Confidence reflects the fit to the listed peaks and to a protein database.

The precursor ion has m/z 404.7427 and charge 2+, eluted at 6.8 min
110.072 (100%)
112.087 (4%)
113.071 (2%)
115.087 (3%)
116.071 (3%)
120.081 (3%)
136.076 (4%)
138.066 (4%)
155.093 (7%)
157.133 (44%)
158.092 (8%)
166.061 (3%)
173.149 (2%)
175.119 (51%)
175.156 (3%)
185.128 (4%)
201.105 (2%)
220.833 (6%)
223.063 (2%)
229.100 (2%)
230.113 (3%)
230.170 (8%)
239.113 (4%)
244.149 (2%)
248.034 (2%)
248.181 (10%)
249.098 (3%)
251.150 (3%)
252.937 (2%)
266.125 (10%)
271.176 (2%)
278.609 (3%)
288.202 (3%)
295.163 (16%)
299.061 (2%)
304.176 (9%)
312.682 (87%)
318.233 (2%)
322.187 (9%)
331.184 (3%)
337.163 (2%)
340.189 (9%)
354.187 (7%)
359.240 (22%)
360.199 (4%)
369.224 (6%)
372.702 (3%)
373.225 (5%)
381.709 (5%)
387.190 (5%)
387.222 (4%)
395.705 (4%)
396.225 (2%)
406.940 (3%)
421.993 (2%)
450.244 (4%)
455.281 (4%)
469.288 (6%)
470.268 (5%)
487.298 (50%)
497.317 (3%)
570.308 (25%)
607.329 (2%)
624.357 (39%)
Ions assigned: {"110.07": "immonium H", "112.09": "immonium R-NH3", "157.13": "a2+", "158.09": "y1-NH3+", "175.12": "y1+", "185.13": "b2+", "251.15": "IH internal", "266.13": "HQ internal", "271.18": "y2-NH3+", "288.20": "y2+", "304.18": "b3-H2O+", "312.68": "y5++", "322.19": "b3+", "337.16": "HQA internal", "359.24": "y3+", "369.22": "y6++", "396.23": "parent-NH3++", "450.24": "b4+", "469.29": "y4-H2O+", "470.27": "y4-NH3+", "487.30": "y4+", "607.33": "y5-NH3+", "624.36": "y5+"}
Putative IDs:
  AIHQALR (confidence 0.99)
Chemical formula: C35H61N13O9
Mass error: -0.8 ppm
Matched intensity: 72%
Bond coverage: 6 of 6
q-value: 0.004
Measured neutral mass: 807.471 Da
Order not fixed by the main ion series: none

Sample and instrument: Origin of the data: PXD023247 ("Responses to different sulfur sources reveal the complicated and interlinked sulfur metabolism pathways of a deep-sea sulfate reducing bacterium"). Origin (species): Oceanidesulfovibrio marinus. Sample conditions: run type: fraction series; strain: CS1; material: cells. Cleavage enzyme: trypsin. Fragment spectra were generated by HCD and measured on Q Exactive Plus.